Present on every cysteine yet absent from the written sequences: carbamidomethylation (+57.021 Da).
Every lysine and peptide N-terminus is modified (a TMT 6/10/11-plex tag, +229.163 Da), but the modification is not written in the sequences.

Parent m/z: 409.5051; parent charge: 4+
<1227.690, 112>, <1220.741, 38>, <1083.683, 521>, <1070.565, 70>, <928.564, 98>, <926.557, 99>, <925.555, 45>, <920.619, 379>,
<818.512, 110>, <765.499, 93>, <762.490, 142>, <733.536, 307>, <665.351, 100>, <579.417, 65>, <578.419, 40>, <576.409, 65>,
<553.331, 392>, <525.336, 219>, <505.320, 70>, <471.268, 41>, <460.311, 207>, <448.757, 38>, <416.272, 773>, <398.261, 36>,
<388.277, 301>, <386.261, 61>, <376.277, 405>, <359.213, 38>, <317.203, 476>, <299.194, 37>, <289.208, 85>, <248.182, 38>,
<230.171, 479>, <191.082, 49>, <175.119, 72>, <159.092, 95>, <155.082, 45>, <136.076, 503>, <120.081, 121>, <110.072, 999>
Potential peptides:
1) SVHYWKK (prob. 0.99)
Mods: only the fixed ones; Monoisotopic mass: 1633.9913 Da; Bond coverage: 6 of 6; Neutral mass: 1633.991 Da; Residues the ladder does not order: none
Peak annotations: 376.277 y1 +K; 733.536 y2 +K; 460.311 y3^2 +W; 317.203 b1 +S; 416.272 b2 +V; 553.331 b3 +H; 398.261 b2-H2O; 289.208 a1; 388.277 a2; 525.336 a3; 110.072 imm H; 136.076 imm Y; 159.092 imm W; 230.171 cleaved tag

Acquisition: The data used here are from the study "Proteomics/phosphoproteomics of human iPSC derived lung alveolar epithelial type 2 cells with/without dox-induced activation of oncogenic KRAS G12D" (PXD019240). The sample was prepared from Homo sapiens. Experimental condition: strain: iPSC line with NKX2-1 GFP and SFTPC tdTomato reporters; material: iPSC-derived alveolar epithelial type 2 cells; genotype: doxycycline-inducible KRAS G12D in AAVS1; extract: whole proteome; tmt mix: doxycycline vs vehicle. Digestion: trypsin. Data acquired on Q Exactive HF-X. Processing: isotope clusters collapsed and converted to charge 1; other peaks left as measured.